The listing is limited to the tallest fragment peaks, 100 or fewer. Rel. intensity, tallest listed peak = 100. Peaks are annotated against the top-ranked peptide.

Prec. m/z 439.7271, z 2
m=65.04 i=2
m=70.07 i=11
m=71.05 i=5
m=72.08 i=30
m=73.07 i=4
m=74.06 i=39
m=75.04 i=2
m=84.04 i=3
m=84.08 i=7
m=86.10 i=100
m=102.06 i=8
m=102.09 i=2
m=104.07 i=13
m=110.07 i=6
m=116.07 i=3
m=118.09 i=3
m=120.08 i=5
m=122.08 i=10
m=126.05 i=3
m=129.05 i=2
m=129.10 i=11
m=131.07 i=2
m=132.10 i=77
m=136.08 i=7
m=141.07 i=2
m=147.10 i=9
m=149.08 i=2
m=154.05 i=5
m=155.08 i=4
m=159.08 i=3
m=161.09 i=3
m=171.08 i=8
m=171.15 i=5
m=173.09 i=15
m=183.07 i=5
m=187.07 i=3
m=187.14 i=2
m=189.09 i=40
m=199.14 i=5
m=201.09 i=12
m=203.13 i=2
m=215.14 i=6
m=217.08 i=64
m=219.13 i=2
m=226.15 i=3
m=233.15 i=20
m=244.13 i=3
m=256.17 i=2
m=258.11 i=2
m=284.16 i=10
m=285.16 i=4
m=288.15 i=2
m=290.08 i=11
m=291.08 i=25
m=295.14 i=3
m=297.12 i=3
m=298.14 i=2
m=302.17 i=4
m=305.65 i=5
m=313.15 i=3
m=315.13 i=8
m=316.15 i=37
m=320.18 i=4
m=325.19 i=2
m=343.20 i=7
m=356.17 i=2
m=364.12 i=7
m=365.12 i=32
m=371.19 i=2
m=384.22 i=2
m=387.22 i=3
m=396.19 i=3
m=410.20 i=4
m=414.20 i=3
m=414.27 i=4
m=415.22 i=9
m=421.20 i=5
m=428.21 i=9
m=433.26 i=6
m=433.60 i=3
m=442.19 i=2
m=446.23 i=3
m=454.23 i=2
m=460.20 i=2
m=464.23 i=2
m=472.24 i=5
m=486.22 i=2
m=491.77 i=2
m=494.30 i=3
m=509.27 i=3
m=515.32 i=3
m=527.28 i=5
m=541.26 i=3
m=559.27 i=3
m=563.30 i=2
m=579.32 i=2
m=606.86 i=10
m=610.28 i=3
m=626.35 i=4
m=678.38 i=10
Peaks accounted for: y1 +L 132.10; y2 +T 233.15; y3 +S 320.18; y5 +GS 464.23; b2 +SE 217.08; b3 +V 316.15; b4 +V 415.22; b5 +G 472.24; b6 +S 559.27; y2-H2O 215.14; y3-H2O 302.17; y5-H2O 446.23; b3-H2O 298.14; b5-H2O 454.23; b6-H2O 541.26; a2 189.09; a3 288.15; a4 387.22; int VV-CO 171.15; int VV 199.14; int VGS 244.13; int VVG 256.17; int VVGS 343.20; V immonium 72.08; T immonium 74.06; E-H2O immonium 84.04; L/I immonium 86.10; E immonium 102.06
Rank 1: SEVVGSSTL (confidence 99%)
Precursor error: +0.4 ppm
Share of listed intensity explained: 56%
Bond coverage: 7 of 8
Species: Homo sapiens

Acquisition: Sampled organism(s): Homo sapiens. HLA class I peptides immunopurified from 1x10^9 cells with W6/32 antibody, eluted with 1% TFA, 5 kDa filtered; Reprosil C18-Aqua capillary column, 180 min 7-40% acetonitrile gradient, Q Exactive Plus data-dependent MS/MS. Sample conditions: strain: HMy2.C1R transfected with HLA-B*40:02; material: B lymphoblastoid cells; extract: HLA class I-bound peptides (W6/32 immunoaffinity, acid elution). Data were acquired on peptides that had not been treated with a protease. Ions fragmented via HCD.